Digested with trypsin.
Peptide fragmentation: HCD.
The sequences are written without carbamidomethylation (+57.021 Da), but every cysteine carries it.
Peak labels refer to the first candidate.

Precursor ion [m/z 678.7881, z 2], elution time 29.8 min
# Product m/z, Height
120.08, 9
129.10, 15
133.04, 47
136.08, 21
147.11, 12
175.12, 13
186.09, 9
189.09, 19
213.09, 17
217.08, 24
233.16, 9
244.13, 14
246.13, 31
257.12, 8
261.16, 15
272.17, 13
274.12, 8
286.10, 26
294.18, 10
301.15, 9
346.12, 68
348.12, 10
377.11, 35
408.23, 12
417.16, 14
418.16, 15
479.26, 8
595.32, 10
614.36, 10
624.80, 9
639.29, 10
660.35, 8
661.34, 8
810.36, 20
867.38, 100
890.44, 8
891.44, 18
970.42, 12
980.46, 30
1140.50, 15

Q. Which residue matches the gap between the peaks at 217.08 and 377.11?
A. Observed 160.03, residue mass 160.03, matched to cysteine (C) with carbamidomethylation.

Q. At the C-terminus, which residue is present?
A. Lysine (K)

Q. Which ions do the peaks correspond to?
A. 147.11 [y1], 294.18 [y2], 408.23 [y3], 479.26 [y4], 639.29 [y5], 810.36 [y7], 867.38 [y8], 980.46 [y9], 1140.50 [y10], 217.08 [b2], 377.11 [b3], 129.10 [y1-H2O], 189.09 [a2], 186.09 [int. AN], 120.08 [immonium F], 133.04 [immonium C(cam)]

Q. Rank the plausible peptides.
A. SECLGGNCANFK
How sure: very strong, 99%

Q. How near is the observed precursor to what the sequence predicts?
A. From the calculated m/z, 678.7872, an error of +1.3 ppm follows.